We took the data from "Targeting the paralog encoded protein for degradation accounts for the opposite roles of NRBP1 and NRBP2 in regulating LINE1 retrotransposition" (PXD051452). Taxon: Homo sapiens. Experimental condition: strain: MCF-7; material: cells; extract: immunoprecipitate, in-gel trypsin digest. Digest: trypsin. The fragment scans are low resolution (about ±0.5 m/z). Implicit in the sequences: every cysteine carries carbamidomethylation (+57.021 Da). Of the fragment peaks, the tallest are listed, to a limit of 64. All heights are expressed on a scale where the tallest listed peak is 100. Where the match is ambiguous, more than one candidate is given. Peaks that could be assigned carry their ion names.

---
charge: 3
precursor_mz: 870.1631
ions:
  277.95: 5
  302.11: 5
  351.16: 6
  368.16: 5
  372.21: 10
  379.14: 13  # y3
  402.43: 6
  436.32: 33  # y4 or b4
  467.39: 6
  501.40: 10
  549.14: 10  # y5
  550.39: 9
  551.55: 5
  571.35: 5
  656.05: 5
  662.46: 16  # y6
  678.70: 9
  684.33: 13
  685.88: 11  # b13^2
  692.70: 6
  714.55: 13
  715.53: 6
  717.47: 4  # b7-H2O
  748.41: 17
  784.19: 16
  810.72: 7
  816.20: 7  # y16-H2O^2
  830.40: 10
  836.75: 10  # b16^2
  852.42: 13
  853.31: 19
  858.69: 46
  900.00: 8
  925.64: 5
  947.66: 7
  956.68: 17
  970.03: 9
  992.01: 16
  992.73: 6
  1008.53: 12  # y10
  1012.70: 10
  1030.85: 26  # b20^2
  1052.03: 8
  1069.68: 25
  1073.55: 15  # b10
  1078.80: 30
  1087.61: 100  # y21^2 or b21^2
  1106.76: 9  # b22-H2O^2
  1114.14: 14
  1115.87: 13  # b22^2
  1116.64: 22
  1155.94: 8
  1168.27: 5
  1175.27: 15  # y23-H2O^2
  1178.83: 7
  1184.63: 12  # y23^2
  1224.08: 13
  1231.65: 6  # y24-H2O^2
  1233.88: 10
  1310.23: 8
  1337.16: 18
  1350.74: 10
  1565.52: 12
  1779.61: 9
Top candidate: QLPPTVVKPLILATEATSSLLGGM[Oxidation]R (90%)
PTMs: oxidation on M24 | Mass error: +0.2 ppm | Matched intensity: 37% | Source protein: Autophagy-related protein 2 homolog A (ATG2A, Q2TAZ0) | Measured neutral mass: 2607.467 Da | Residues whose order the peaks leave open: Q1-L2, P3-L10, I11-A13, T14-E15, T17-S19, L21-G22, G23-R25